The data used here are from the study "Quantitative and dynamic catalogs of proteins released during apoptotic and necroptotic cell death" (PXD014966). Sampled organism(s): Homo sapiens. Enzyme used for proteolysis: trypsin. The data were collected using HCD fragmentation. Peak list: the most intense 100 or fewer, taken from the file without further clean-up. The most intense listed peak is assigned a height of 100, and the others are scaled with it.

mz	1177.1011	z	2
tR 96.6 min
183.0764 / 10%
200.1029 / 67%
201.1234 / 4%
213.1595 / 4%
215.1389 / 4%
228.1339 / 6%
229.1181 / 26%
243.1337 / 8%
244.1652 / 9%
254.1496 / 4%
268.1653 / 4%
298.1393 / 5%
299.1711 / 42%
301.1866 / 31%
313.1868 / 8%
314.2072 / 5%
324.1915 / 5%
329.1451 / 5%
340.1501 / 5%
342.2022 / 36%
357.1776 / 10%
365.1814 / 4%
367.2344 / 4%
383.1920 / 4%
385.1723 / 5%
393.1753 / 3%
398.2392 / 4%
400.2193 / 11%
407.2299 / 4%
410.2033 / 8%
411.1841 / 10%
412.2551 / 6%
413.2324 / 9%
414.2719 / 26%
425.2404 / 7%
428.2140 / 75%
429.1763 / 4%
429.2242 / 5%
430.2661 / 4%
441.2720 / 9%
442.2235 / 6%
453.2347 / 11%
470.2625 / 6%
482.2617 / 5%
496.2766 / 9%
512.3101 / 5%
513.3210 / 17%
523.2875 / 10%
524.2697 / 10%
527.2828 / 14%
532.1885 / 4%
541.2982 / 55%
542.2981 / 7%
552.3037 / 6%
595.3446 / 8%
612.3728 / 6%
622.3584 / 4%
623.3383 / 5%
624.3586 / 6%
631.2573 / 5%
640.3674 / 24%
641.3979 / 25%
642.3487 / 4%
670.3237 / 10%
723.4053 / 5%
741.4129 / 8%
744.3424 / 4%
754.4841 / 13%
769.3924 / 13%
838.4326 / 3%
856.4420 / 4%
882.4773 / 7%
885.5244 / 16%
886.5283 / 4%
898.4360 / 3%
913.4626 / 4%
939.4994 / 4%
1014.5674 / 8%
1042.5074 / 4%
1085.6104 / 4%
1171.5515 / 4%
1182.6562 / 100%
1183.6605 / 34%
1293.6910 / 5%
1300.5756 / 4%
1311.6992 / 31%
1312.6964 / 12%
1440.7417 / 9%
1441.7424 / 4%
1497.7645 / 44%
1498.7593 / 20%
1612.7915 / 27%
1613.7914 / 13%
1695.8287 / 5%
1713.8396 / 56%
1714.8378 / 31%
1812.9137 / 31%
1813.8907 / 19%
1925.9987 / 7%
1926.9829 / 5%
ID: AQVEIVTDGEEPAEMIQVLGPK, strong
Mods: none
Chemical formula: C102H169N25O36S
Monoisotopic mass: 2352.1883 Da
Error: -0.3 ppm
Matched intensity: 83%
Backbone bonds with an ion: 18 of 21
Measured neutral mass: 2352.188 Da
Residues the ladder does not order: A1-Q2, Q17-V18, P21-K22
Labelled peaks: 183.0764 (b(2)-17), 200.1029 (b(2)), 201.1234 (internal VT), 213.1595 (internal IV), 215.1389 (internal EI-28), 228.1339 (internal QV), 229.1181 (internal VE), 243.1337 (internal EI), 244.1652 (y(2)), 268.1653 (internal LGP), 298.1393 (internal EPA), 299.1711 (b(3)), 301.1866 (y(3)), 314.2072 (internal IVT), 324.1915 (internal VEI-18), 342.2022 (internal VEI), 357.1776 (internal QVE), 367.2344 (internal VLGP), 398.2392 (internal QVLG), 400.2193 (a(4)), 410.2033 (b(4)-18), 411.1841 (b(4)-17), 414.2719 (y(4)), 428.2140 (b(4)), 441.2720 (internal VEIV), 470.2625 (internal QVEI), 523.2875 (b(5)-18), 524.2697 (b(5)-17), 541.2982 (b(5)), 542.2981 (b(5)+i), 612.3728 (a(6)), 622.3584 (b(6)-18), 623.3383 (b(6)-17), 640.3674 (b(6)), 641.3979 (y(6)), 670.3237 (internal PAEMIQ), 723.4053 (b(7)-18), 741.4129 (b(7)), 754.4841 (y(7)), 838.4326 (b(8)-18), 856.4420 (b(8)), 885.5244 (y(8)), 886.5283 (y(8)+i), 898.4360 (y(17)-17^2), 913.4626 (b(9)), 1014.5674 (y(9)), 1042.5074 (b(10)), 1085.6104 (y(10)), 1171.5515 (b(11)), 1182.6562 (y(11)), 1183.6605 (y(11)+i), 1293.6910 (y(12)-18), 1311.6992 (y(12)), 1312.6964 (y(12)+i), 1440.7417 (y(13)), 1441.7424 (y(13)+i), 1497.7645 (y(14)), 1498.7593 (y(14)+i), 1612.7915 (y(15)), 1613.7914 (y(15)+i), 1695.8287 (y(16)-18), 1713.8396 (y(16)), 1714.8378 (y(16)+i), 1812.9137 (y(17)), 1925.9987 (y(18))